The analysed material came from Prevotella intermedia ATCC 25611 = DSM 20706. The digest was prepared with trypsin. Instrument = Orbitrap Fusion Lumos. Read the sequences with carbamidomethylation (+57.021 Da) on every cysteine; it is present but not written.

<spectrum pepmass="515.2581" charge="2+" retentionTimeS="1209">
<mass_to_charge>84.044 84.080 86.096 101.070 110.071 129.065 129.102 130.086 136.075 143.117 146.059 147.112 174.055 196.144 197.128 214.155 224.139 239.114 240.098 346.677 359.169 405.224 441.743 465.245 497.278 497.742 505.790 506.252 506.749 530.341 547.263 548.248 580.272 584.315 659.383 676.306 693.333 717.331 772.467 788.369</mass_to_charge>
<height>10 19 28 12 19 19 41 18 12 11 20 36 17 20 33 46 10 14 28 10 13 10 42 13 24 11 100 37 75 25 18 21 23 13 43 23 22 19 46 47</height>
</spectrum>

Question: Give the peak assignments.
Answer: precursor-NH3++ at 506.749; y6 at 788.369; a2 at 214.155; y1-H2O at 129.102; precursor-H2O++ at 506.252; y1 at 147.112; L/I immonium at 86.096; b6-NH3 at 676.306; y4 at 580.272; b6 at 693.333; b5-NH3 at 548.248; K-NH3 immonium at 84.080; y5 at 717.331; H immonium at 110.071; y1-NH3 at 130.086; b5-H2O at 547.263; y3 at 465.245; y5++ at 359.169; a1 at 101.070; Q-NH3 immonium at 84.044; b2-H2O at 224.139

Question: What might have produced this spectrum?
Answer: QIAHDQW[Trp->Kynurenin]K
Estimated confidence: probable, 90%

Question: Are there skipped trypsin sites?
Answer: None.

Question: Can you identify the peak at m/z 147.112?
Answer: The peak at m/z 147.112 comes from y1, that is, the last residue (K), charge 1+.